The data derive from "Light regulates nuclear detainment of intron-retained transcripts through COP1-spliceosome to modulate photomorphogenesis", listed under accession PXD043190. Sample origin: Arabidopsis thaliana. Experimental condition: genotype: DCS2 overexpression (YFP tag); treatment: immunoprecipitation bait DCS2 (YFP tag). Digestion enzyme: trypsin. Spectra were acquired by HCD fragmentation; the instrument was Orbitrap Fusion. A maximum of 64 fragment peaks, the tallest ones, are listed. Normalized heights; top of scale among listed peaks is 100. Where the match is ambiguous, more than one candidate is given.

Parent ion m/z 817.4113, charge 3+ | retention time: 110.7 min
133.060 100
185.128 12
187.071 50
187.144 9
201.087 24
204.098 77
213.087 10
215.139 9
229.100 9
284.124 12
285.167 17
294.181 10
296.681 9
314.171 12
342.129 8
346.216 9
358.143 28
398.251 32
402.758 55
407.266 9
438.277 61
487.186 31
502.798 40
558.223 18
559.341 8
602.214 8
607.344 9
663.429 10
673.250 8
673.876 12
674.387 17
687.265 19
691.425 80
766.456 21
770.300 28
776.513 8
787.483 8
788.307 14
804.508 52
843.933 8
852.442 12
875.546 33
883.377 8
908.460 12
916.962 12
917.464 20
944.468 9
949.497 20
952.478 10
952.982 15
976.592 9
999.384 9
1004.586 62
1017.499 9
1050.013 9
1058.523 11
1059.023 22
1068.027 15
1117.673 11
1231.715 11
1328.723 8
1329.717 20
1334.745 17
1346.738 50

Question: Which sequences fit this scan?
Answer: QRIPPVLAELNDPMEEAETIAN
Estimated probability: 99%

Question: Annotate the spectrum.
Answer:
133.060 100 y1
185.128 12 LA internal
187.071 50 y2-NH3
187.144 9 TI-CO internal
201.087 24 AE internal
204.098 77 y2
213.087 10 DP internal
215.139 9 TI internal
229.100 9 PM internal
284.124 12 unassigned
285.167 17 b2
294.181 10 PPV internal
296.681 9 b5^2+
314.171 12 LAE internal
342.129 8 unassigned
346.216 9 b6^2+
358.143 28 PME internal
398.251 32 b3
402.758 55 b7^2+
407.266 9 IPPV internal
438.277 61 b8^2+
487.186 31 PMEE internal
502.798 40 b9^2+
558.223 18 PMEEA internal
559.341 8 b10^2+
602.214 8 unassigned
607.344 9 PPVLAE internal
663.429 10 a6
673.250 8 unassigned
673.876 12 b12^2+
674.387 17 unassigned
687.265 19 PMEEAE internal
691.425 80 b6
766.456 21 unassigned
770.300 28 unassigned
776.513 8 a7
787.483 8 b7-NH3
788.307 14 unassigned
804.508 52 b7
843.933 8 b15-NH3^2+
852.442 12 b15^2+
875.546 33 b8
883.377 8 unassigned
908.460 12 unassigned
916.962 12 b16^2+
917.464 20 b16^2+ 13C
944.468 9 unassigned
949.497 20 unassigned
952.478 10 b17^2+
952.982 15 b17^2+ 13C
976.592 9 a9
999.384 9 unassigned
1004.586 62 b9
1017.499 9 unassigned
1050.013 9 unassigned
1058.523 11 b19-H2O^2+
1059.023 22 b19-NH3^2+
1068.027 15 unassigned
1117.673 11 b10
1231.715 11 b11
1328.723 8 b12-H2O
1329.717 20 b12-NH3
1334.745 17 unassigned
1346.738 50 b12

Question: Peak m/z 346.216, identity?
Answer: The peak at m/z 346.216 comes from b6^2+, that is, the first 6 residues (QRIPPV), charge 2+.

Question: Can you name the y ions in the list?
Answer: y1 and y2.

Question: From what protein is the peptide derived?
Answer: DEAD-box ATP-dependent RNA helicase 35 (RH35, Q9LU46), residues 522 to 543; number of other genes with the same peptide: 3.

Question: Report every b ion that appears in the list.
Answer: b2, b3, b5, b6, b7, b8, b9, b10, b11, b12, b15, b16 and b17.